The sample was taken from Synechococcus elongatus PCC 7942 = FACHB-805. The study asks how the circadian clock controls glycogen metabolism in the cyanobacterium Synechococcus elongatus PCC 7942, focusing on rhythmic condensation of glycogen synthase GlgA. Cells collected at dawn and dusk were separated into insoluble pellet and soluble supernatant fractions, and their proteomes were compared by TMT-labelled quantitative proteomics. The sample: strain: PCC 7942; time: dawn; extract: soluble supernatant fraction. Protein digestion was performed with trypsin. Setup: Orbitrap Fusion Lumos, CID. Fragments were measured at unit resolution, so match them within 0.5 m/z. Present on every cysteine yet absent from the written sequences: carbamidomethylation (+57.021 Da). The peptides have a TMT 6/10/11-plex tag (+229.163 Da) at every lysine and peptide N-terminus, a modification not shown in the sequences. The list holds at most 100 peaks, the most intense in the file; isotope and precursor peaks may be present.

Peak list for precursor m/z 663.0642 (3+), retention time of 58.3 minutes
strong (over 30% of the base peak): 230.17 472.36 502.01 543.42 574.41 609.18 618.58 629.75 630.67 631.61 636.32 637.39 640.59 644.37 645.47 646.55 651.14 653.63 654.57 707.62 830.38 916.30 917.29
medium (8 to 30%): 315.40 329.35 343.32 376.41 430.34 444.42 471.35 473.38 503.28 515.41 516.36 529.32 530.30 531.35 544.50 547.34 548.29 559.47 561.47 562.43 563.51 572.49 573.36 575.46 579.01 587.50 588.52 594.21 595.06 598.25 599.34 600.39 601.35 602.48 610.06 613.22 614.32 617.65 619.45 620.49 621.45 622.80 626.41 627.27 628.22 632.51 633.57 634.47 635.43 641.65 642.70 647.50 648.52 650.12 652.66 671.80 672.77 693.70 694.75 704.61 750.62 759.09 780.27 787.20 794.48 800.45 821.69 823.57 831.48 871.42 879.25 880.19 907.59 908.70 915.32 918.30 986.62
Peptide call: VAAEAEANKAPTK [firm, 99%]
Elemental formula: C79[13C]12H154N19[15N]3O26; Monoisotopic mass: 1986.1718 Da; Precursor error: -0.5 ppm; Matched intensity: 22%; Protein match: Uncharacterized protein (Synpcc7942_0843, Q31PZ5); Residues: 98-110; Protein's organism: Synechococcus elongatus; Measured neutral mass: 1986.171 Da; Residues the ladder does not order: A5-E6, P11-T12
Fragment matches: 329.35 b1, 376.41 y1, 471.35 b3, 502.01 y5(2+), 574.41 y3, 575.46 y3 M+1, 600.39 b4, 645.47 y4, 646.55 y4 M+1, 694.75 y9(2+), 707.62 b10(2+), 759.09 y10(2+), 794.48 y11(2+), 800.45 b6, 830.38 y12(2+), 871.42 b7